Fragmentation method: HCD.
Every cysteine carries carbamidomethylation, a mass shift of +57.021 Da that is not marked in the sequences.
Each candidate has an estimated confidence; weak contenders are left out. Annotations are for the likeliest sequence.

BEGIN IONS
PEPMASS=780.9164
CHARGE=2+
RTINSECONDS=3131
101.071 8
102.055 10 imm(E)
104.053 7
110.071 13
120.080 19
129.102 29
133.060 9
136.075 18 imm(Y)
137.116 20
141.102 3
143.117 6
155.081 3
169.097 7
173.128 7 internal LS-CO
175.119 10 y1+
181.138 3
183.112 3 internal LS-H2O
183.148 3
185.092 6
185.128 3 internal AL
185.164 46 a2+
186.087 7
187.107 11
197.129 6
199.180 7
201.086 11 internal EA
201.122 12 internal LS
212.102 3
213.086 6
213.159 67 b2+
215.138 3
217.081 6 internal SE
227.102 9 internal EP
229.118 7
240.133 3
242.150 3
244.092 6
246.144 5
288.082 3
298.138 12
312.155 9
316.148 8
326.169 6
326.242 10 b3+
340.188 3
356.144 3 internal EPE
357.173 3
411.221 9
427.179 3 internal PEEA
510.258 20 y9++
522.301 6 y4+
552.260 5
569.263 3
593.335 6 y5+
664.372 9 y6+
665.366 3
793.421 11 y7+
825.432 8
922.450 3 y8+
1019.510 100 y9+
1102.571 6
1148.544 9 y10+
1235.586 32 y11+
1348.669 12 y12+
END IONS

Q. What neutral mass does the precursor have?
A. In daltons, 1559.818, from (m/z − 1.00728) × 2.

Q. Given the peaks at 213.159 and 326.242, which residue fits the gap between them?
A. A residue mass of 113.084, that of leucine or isoleucine (L/I), matches the observed gap of 113.083.

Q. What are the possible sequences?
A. VLLSEPEEAAALYR (very high)